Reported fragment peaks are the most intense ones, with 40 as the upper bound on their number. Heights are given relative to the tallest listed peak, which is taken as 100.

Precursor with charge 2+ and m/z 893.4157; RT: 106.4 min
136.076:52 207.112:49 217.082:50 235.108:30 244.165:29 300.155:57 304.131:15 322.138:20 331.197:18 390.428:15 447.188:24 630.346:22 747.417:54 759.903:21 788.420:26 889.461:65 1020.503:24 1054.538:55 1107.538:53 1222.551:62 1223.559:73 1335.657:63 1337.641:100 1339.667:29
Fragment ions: 244.165 = y_2+ +PK, 331.197 = y_3+ +S, 630.346 = y_6+ +GIE, 788.420 = y_8+ +GT, 889.461 = y_9+ +T, 1020.503 = y_10+ +M, 1107.538 = y_11+ +S, 1222.551 = y_12+ +D, 1335.657 = y_13+ +L, 235.108 = b_2+ +YA, 322.138 = b_3+ +S, 304.131 = b_3-H2O+, 207.112 = a_2+, 217.082 = internal SE, 300.155 = internal GIE, 447.188 = internal LDSM, 136.076 = immonium Y, 1223.559 = y_12+ iso1
Candidate sequences:
  YASELDSMTGTGIESPK	high
Modified residues: none
Elemental formula: C75H120N18O30S
Calculated mass: 1784.8138 Da
Mass error: +1.7 ppm
Cleavages seen: 11 of 16
Protein: Uncharacterized protein (THAPSDRAFT_23808, B8C770)
Observed mass: 1784.817 Da
Specificity: one end was not made by the enzyme

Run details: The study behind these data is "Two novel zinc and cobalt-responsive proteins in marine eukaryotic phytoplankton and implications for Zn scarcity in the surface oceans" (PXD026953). Conditions of this sample: organism: Thalassiosira pseudonana; strain: CCMP1335; material: whole cells; treatment: zinc added (no cobalt); time: log phase; medium: EDTA-buffered trace metal seawater medium. The peptides result from digestion with trypsin. Measurements were performed with Q Exactive as the instrument.